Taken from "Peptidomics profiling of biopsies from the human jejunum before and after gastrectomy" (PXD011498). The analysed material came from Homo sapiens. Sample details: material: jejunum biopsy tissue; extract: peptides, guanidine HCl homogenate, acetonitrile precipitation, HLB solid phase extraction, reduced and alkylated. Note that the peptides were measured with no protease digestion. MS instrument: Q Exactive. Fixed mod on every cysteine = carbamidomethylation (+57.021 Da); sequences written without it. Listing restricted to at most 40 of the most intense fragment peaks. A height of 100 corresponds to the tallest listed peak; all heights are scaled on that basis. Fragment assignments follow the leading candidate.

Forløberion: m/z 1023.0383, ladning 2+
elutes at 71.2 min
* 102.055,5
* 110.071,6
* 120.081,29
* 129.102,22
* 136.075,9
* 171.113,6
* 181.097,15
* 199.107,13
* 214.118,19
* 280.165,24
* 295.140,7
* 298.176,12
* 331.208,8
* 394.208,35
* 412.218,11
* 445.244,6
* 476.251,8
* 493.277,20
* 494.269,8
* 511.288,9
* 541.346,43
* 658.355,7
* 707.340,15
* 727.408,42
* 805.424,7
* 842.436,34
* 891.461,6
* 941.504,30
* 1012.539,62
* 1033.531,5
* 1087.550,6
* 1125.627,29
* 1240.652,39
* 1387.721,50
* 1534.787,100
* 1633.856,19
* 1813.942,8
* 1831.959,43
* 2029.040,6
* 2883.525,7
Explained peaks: {"102.055": "imm E", "120.081": "imm F", "171.113": "internal-AV", "181.097": "internal-PT-H2O", "199.107": "internal-PT", "214.118": "b2+", "280.165": "internal-PTV-H2O", "298.176": "internal-PTV", "331.208": "y3+", "394.208": "b4-H2O+", "412.218": "b4+", "445.244": "internal-PTVF", "493.277": "b5-H2O+", "511.288": "b5+", "541.346": "y5+", "658.355": "b6+", "707.340": "internal-PTVFFD", "727.408": "y7+", "805.424": "b7+", "842.436": "y8+", "941.504": "y9+", "1012.539": "y10+", "1033.531": "b9+", "1087.550": "b10-NH3+", "1125.627": "y11+", "1240.652": "y12+", "1387.721": "y13+", "1534.787": "y14+", "1633.856": "y15+", "1813.942": "y17-H2O+", "1831.959": "y17+"}
Best candidate: VNPTVFFDIAVDGEPLGRV (99%)
Formula: C94H145N23O28; Error: -0.4 ppm; Share of listed intensity explained: 91%; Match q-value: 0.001; Source protein: Peptidyl-prolyl cis-trans isomerase A (PPIA, P62937); Location: 2-20; Observed mass: 2044.062 Da; Order not fixed by the main ion series: V1-N2, P3-T4, G13-E14, P15-L16, G17-V19